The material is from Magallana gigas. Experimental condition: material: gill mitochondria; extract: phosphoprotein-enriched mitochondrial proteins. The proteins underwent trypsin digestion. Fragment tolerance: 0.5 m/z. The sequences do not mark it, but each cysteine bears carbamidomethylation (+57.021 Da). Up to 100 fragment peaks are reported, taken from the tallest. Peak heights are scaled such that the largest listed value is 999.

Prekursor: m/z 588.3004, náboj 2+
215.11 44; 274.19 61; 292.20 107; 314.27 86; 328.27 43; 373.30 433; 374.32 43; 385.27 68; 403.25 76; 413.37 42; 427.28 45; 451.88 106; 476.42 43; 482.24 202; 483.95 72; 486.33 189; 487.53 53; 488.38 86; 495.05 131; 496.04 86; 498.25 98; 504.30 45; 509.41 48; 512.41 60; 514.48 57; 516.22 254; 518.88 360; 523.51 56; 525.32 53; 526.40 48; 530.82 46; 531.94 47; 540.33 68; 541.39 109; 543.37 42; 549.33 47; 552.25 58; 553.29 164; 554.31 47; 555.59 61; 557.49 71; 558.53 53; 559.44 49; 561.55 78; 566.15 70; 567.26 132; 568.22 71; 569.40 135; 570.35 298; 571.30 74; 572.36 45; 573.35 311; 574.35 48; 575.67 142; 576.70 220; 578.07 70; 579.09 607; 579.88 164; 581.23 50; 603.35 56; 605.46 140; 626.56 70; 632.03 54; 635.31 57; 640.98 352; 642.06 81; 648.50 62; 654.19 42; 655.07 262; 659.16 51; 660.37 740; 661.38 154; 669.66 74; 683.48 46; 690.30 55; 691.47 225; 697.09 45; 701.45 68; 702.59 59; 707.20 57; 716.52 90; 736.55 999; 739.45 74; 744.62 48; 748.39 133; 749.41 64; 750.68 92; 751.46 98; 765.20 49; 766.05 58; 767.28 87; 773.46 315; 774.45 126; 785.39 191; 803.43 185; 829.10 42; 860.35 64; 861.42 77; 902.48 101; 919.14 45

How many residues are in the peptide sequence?
Its length is 11 residues.

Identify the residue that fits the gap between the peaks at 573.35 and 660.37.
That is a gap of 87.02, so it matches serine (S) (residue mass 87.03).

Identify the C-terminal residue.
The residue is arginine (R).

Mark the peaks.
373.30 y3 +PTR
486.33 y4 +L
573.35 y5 +S
660.37 y6 +S
773.46 y7 +L
902.48 y8 +E
451.88 y8++
274.19 b3 +TGD
403.25 b4 +E
516.22 b5 +L
603.35 b6 +S
690.30 b7 +S
803.43 b8 +L
498.25 b5-H2O
785.39 b8-H2O
579.09 precursor-H2O++
374.32 y3 isotope
487.53 y4 isotope
574.35 y5 isotope
661.38 y6 isotope
774.45 y7 isotope

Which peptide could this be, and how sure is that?
TGDELSSLPTR
Estimated confidence: 99%

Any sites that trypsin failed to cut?
There are none.